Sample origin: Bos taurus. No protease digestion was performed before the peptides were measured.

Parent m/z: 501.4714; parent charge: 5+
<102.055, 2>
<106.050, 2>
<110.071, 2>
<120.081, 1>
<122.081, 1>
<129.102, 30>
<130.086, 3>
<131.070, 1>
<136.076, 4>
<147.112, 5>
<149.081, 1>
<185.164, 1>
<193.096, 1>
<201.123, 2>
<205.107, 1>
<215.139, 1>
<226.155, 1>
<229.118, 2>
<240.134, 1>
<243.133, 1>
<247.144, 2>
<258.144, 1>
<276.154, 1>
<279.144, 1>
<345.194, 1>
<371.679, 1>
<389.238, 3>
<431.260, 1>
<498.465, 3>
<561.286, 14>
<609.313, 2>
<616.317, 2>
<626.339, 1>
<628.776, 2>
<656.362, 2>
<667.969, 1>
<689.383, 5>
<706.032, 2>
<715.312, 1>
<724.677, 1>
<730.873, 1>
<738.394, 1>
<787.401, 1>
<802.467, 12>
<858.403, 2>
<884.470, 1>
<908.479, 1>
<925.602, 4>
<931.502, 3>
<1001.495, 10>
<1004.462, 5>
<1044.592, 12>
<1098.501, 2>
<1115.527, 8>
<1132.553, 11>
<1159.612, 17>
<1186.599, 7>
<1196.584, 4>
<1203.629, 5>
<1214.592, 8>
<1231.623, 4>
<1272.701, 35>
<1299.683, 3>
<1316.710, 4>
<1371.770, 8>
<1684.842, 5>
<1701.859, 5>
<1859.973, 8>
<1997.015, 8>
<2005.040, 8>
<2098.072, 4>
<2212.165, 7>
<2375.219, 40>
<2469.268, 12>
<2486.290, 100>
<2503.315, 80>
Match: KYSKHDMNKVLDLELKGDIEK, almost certain
Modified residues: none
Formula: C110H183N29O35S
Theoretical neutral mass: 2502.3152 Da
Intensity explained: 66%
Backbone bonds with an ion: 16 of 20
Measured neutral mass: 2502.321 Da
Residues whose order the peaks leave open: S3-K4, D6-N8, G17-D18
Peak labels:
2503.315 → parent
2375.219 → y20
1272.701 → y11
129.102 → y1-H2O
1159.612 → y10
561.286 → y5
1044.592 → y9
802.467 → y7
1132.553 → b9
1859.973 → y16
1115.527 → b9-NH3
1214.592 → b10-NH3
1371.770 → y12
1997.015 → y17
2212.165 → y19
1701.859 → b14
689.383 → y6
1004.462 → b8
147.112 → y1
1203.629 → a10
1684.842 → b14-NH3
2098.072 → b18-NH3
136.076 → Imm-Y
1231.623 → b10
389.238 → y3
130.086 → y1-NH3
931.502 → y8
110.071 → Imm-H
102.055 → Imm-E
201.123 → internal LD-CO
229.118 → internal LD
616.317 → b10^2
276.154 → y2
258.144 → y2-H2O
626.339 → b5-H2O
345.194 → y6^2
215.139 → internal LE-CO
371.679 → b6-NH3^2
243.133 → internal LE